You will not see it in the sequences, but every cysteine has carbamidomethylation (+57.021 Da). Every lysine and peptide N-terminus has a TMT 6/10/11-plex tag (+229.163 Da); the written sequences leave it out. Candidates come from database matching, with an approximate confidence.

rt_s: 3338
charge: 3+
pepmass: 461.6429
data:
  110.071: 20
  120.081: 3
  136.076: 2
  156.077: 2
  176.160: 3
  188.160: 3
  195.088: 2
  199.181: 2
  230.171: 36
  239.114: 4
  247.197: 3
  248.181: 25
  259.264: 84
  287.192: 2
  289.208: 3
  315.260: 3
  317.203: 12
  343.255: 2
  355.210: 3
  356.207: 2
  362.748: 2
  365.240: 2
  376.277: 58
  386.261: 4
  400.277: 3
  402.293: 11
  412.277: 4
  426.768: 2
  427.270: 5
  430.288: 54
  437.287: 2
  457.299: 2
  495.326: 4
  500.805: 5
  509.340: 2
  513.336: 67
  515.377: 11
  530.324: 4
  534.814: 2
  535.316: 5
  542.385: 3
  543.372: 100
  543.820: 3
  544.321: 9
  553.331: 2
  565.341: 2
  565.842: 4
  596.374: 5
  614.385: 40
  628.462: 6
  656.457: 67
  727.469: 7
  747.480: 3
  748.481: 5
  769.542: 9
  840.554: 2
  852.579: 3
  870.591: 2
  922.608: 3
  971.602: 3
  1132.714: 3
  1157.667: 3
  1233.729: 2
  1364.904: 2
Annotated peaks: {"110.071": "Imm-H", "230.171": "whole tag", "239.114": "internal-TH", "289.208": "a1+", "317.203": "b1+", "376.277": "y1+", "402.293": "a2+", "412.277": "b2-H2O+", "430.288": "b2+", "495.326": "b7-H2O++", "513.336": "y2+", "515.377": "a3+", "543.372": "b3+", "596.374": "y3-H2O+", "614.385": "y3+", "628.462": "a4+", "656.457": "b4+", "727.469": "y4+", "769.542": "b5+", "840.554": "y5+", "852.579": "b6-H2O+", "870.591": "b6+"}
Suggested sequence: SIILITHK
Assignment confidence: 0.99
Modifications: only the fixed ones
Monoisotopic mass: 1381.9063 Da
Mass error: +0.4 ppm
Explained intensity: 70%
Cleavages seen: 7 of 7
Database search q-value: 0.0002
From protein: Guanosine import ATP-binding protein NupO (nupO, O05253)
Protein positions: 192-199
Organism: Bacillus subtilis
Measured neutral mass: 1381.907 Da
Order not shown by the fragments: none

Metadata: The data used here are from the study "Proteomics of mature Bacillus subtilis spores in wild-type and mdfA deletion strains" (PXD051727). The sample derives from Bacillus subtilis PY79. Recorded for this sample: strain: PY79; material: mature spores; extract: high pH reversed-phase peptide fraction; fraction: 8. enzyme=trypsin. The instrument used was Orbitrap Fusion.